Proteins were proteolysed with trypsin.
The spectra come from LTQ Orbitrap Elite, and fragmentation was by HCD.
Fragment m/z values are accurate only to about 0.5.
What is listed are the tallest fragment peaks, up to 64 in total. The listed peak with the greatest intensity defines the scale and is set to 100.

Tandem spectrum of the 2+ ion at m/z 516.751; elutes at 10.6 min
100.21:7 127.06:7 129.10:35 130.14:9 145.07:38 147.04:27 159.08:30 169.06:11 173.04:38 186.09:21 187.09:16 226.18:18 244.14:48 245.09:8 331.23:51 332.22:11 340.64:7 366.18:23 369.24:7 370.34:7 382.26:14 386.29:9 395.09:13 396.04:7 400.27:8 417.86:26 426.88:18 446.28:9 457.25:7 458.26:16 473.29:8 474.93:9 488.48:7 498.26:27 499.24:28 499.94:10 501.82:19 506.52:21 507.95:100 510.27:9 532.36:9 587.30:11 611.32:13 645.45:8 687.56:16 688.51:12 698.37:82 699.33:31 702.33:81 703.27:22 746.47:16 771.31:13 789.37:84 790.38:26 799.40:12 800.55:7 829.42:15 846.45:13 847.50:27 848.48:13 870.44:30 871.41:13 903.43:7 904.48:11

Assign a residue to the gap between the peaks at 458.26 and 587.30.
The gap equals 129.04 and corresponds to glutamate (E), which has a residue mass of 129.04.

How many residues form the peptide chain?
Length: 9 residues.

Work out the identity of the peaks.
y1 +K 147.04
y2 +P 244.14
y3 +S 331.23
y4 +D 446.28
y6++ +RE 366.18
y7 +D 846.45
y8++ +V 473.29
b2 +SV 187.09
b4 +DR 458.26
b5 +E 587.30
b6 +D 702.33
b7 +S 789.37
y1-H2O 129.10
y2-H2O 226.18
y7-NH3 829.42
b2-H2O 169.06
b7-H2O 771.31
a2 159.08
precursor-H2O++ 507.95
b6 iso1 703.27
b7 iso1 790.38

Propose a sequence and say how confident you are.
SVDREDSPK
How sure: 99%

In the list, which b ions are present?
b2, b4, b5, b6 and b7.

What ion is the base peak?
Peak m/z 507.95 -> precursor-H2O++: the whole peptide after loss of water.

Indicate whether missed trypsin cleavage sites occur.
No cut occurred after R4, so the count is 1.

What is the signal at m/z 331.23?
Identity of m/z 331.23: y3 - the last 3 residues (SPK), charge 1+.